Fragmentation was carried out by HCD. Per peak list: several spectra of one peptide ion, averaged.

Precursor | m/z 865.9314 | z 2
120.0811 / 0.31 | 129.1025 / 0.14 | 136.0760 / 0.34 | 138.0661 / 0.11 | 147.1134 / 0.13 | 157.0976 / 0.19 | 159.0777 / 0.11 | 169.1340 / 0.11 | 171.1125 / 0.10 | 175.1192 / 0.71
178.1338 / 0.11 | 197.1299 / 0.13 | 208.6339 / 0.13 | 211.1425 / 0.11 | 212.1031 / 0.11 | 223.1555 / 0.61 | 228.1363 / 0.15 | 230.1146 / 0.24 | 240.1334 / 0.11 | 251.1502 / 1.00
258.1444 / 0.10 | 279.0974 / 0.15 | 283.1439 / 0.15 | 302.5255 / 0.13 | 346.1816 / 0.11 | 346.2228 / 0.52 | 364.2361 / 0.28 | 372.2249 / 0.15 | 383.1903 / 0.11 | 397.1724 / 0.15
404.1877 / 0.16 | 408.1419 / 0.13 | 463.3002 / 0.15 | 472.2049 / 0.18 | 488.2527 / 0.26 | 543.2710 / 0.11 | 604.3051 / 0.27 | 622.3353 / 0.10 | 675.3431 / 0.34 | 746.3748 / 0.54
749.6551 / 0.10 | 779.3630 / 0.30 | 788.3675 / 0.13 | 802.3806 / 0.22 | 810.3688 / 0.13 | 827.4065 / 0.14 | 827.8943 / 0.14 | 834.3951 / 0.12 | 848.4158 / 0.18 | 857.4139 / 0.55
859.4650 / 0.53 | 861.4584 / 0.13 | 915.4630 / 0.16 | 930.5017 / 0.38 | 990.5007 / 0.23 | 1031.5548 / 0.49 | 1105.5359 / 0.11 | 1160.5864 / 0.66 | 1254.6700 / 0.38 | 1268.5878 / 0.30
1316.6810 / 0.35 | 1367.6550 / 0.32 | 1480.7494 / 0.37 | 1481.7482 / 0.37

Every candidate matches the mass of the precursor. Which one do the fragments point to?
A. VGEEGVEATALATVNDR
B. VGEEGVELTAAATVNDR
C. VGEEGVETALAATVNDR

Answer: C
b and y ions that find a matching peak: 10 for A, 10 for B and 12 for C.

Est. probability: 0.99
Annotation:
y1	175.1192
y3	404.1877
y5	604.3051
y6	675.3431
y7	746.3748
y8	859.4650
y9	930.5017
y10	1031.5548
y11	1160.5864
y13	1316.6810
b2	157.0976
b5	472.2049
b4-H2O	397.1724
a2	129.1025
a3	258.1444
parent-NH3++	857.4139